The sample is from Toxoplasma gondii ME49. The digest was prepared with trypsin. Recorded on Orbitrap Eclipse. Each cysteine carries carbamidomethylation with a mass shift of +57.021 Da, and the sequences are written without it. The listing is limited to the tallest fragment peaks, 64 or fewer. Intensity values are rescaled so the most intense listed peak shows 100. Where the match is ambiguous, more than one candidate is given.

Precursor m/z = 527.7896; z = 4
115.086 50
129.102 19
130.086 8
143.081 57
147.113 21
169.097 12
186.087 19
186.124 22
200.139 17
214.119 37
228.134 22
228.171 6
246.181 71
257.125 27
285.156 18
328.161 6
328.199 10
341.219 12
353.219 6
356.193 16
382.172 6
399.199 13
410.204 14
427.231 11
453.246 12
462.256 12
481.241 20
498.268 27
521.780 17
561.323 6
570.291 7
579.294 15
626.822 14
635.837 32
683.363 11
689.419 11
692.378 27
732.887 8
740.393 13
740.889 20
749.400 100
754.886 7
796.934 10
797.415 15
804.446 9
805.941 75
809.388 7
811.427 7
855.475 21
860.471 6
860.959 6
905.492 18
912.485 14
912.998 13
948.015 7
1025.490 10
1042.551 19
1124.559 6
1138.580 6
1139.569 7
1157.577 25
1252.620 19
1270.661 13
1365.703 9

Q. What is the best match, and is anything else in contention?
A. AAAANVINLLDHTDKVTDVK
Match confidence: secure, 99%

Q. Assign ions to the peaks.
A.
- y1, 147.11
- y2, 246.18
- y4, 462.26
- y5, 561.32
- y6, 689.42
- y7, 804.45
- y8, 905.49
- y8^2, 453.25
- y9, 1042.55
- y9^2, 521.78
- y10, 1157.58
- y10^2, 579.29
- y11, 1270.66
- y11^2, 635.84
- y12^2, 692.38
- y13^2, 749.40
- y14^2, 805.94
- y15^2, 855.48
- y17^2, 948.02
- b2, 143.08
- b3, 214.12
- b4, 285.16
- b5, 399.20
- b6, 498.27
- y1-18, 129.10
- y1-17, 130.09
- y2-18, 228.17
- y10-18, 1139.57
- y10-18^2, 570.29
- y13-18^2, 740.39
- y13-17^2, 740.89
- y14-18^2, 796.93
- b5-17, 382.17
- b6-17, 481.24
- a2, 115.09
- a3, 186.12
- internal AN, 186.09
- internal IN-28, 200.14
- internal IN, 228.13
- internal AAN, 257.13
- internal AAAN, 328.16
- internal INL, 341.22
- internal AANV, 356.19

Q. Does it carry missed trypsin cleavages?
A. 1 skipped, after K15.

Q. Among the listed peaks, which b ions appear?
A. b2, b3, b4, b5 and b6.

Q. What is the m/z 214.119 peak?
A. That peak, m/z 214.119, is b3: the first 3 residues (AAA), charge 1+.